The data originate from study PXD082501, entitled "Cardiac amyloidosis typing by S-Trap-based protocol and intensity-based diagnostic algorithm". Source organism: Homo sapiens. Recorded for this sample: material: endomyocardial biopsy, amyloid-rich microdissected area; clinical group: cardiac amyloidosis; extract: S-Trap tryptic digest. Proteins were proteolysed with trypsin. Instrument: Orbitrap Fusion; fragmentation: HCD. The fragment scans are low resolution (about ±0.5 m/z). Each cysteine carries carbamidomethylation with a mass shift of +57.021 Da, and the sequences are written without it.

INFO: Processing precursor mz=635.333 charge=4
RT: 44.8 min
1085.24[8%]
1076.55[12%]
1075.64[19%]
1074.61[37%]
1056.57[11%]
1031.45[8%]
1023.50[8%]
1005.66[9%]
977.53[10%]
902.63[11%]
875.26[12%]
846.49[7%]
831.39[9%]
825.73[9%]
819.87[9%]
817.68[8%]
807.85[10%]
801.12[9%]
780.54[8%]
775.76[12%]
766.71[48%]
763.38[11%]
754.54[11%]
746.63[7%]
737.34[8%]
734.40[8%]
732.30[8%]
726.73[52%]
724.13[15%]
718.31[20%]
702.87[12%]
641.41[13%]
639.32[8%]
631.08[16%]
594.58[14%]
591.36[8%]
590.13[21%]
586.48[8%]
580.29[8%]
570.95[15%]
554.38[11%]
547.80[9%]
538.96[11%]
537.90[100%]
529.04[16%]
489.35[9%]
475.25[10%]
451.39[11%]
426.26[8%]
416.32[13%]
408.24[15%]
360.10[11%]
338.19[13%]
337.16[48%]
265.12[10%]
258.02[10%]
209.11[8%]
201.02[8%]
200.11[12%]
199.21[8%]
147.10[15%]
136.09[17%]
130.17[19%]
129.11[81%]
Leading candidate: ELAKEFLENYLLTDEGLEAVNK (0.90)
Theoretical neutral mass: 2537.2901 Da
Organism: Escherichia coli
Measured neutral mass: 2537.303 Da
Residues the ladder does not order: E1-F6, E8-N9, Y10-L12, T13-G16, L17-A19, V20-N21
Peak annotations: 129.11 [y1-H2O]; 136.09 [imm. Y]; 147.10 [y1]; 337.16 [y6(2+)]; 360.10 [y3]; 416.32 [b7(2+)]; 537.90 [b9(2+)]; 631.08 [precursor-H2O(4+)]; 718.31 [b6]; 732.30 [b12(2+)]; 831.39 [b7]; 1056.57 [b9-H2O]; 1074.61 [b9]